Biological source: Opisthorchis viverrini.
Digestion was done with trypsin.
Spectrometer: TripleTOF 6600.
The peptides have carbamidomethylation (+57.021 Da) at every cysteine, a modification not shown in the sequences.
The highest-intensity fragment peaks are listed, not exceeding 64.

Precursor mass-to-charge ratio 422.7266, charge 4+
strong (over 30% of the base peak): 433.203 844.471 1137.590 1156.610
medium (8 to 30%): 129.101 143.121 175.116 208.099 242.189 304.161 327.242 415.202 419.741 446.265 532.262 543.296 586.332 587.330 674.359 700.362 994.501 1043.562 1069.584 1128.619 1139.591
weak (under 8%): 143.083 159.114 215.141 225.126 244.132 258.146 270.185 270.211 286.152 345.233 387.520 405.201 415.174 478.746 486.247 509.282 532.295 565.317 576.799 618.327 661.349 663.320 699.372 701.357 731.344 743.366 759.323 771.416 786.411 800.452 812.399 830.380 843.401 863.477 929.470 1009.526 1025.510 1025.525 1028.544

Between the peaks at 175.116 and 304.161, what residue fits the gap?
Measured gap 129.045 versus residue mass 129.043: a match to glutamate (E).

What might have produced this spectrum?
KVVEQDKELSVEER (prob. 0.99)

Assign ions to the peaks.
{"y3": 433.20, "b10": 1156.61, "y2": 304.16, "b9": 1069.58, "y4": 532.26, "b3": 327.24, "b10-17": 1139.59, "y1": 175.12, "a10": 1128.62, "y3-18(2+)": 208.10, "b6": 699.37, "y2-18": 286.15}

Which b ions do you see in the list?
b3, b6, b9 and b10.